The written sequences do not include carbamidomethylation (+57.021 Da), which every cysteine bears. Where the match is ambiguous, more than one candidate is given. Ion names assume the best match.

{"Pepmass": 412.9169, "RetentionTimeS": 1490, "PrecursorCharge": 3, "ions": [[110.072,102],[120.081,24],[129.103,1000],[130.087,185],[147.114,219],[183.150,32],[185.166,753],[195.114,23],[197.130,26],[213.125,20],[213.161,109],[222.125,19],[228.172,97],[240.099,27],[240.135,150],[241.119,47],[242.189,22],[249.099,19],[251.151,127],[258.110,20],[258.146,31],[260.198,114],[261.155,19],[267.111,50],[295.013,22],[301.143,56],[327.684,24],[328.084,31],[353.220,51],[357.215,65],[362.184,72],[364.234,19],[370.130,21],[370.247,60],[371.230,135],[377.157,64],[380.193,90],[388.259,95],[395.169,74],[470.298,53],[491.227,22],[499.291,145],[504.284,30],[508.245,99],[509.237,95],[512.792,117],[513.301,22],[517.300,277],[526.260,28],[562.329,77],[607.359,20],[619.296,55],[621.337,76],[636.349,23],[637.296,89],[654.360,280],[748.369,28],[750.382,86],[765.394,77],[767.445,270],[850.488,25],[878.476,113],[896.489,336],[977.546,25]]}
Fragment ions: 110.072 (Imm-H), 129.103 (y1-H2O), 130.087 (y1-NH3), 147.114 (y1), 185.166 (a2), 213.161 (b2), 228.172 (int(VK)), 240.099 (int(EQ-H2O)), 240.135 (int(KE-H2O)), 242.189 (y2-H2O), 249.099 (int(HE-H2O)), 251.151 (int(IH)), 258.110 (int(EQ)), 258.146 (int(KE)), 260.198 (y2), 267.111 (int(HE)), 327.684 (y5(2+)), 357.215 (int(VKE)), 362.184 (int(EIH-H2O)), 370.247 (y3-H2O), 371.230 (y3-NH3), 377.157 (int(HEQ-H2O)), 380.193 (int(EIH)), 388.259 (y3), 395.169 (int(HEQ)), 470.298 (b4), 499.291 (y4-H2O), 504.284 (y8-NH3(2+)), 509.237 (int(EIHE)), 512.792 (y8(2+)), 517.300 (y4), 562.329 (y9(2+)), 636.349 (y5-H2O), 654.360 (y5), 767.445 (y6), 878.476 (y7-H2O), 896.489 (y7), 977.546 (b8)
Putative IDs:
1) IVKEIHEQLK (confidence 99%)
Molecular formula: C56H97N15O16; Error: +4.1 ppm; Matched intensity: 84%; Bond coverage: 9 of 9; Protein: 2'-5'-oligoadenylate synthase 2 (OAS2, P29728); Protein positions: 431-440; Measured neutral mass: 1235.729 Da; Residues the ladder does not order: none

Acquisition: The specimen is from Homo sapiens. Peptides were produced with trypsin as the protease. The fragments were produced by HCD.